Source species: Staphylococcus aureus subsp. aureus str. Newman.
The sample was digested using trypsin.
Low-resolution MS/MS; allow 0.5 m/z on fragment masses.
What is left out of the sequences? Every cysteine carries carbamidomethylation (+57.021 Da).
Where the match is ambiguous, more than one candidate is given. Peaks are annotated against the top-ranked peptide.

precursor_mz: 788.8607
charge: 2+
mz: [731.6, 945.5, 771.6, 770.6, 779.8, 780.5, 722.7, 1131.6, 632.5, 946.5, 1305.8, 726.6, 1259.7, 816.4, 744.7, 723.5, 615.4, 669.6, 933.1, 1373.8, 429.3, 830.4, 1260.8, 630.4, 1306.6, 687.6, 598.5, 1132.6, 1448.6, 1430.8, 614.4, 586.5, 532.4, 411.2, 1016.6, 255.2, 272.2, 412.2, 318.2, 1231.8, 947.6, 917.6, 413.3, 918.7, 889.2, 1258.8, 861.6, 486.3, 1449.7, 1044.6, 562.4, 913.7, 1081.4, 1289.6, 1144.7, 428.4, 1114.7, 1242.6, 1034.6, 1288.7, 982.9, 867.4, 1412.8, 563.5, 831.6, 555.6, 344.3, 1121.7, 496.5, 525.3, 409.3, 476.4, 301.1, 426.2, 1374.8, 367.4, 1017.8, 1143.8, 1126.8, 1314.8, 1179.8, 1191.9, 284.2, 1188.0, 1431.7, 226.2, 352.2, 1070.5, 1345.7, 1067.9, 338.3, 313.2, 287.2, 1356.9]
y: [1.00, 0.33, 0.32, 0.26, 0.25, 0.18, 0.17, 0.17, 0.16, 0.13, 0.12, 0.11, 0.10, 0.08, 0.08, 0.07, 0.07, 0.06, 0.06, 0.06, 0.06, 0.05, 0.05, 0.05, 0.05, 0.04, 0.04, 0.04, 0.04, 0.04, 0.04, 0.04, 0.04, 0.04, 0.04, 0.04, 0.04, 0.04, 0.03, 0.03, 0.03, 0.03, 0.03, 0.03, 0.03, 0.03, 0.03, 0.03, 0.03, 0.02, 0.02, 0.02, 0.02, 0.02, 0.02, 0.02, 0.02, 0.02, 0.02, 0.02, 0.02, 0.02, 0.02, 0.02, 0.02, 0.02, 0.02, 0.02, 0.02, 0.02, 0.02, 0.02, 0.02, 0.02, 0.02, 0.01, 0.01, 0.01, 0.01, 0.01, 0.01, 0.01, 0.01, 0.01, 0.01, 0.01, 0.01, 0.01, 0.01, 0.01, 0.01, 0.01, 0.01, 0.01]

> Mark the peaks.
731.6 (y12^2); 945.5 (b8); 779.8 (p-H2O^2); 722.7 (y12-H2O^2); 1131.6 (b9); 632.5 (y5); 946.5 (b8 M+1); 1305.8 (y11); 1259.7 (b10); 816.4 (b7); 615.4 (y5-NH3); 1373.8 (b11); 429.3 (y4-NH3); 1260.8 (b10 M+1); 630.4 (b6); 1306.6 (y11 M+1); 1132.6 (b9 M+1); 1430.8 (b12); 614.4 (y5-H2O); 1016.6 (y8-H2O); 255.2 (b2-NH3); 272.2 (b2); 318.2 (y3); 1231.8 (a10); 917.6 (a8); 1114.7 (b9-NH3); 1242.6 (b10-NH3); 1034.6 (y8); 1374.8 (b11 M+1); 1431.7 (b12 M+1)

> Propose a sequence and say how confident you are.
1) DRPSSSWEWQNGK: 99%

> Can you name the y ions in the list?
y3, y5, y8, y11 and y12.

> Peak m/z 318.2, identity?
The peak at m/z 318.2 belongs to y3, i.e. the last 3 residues (NGK), charge 1+.

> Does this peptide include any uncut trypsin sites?
No missed sites.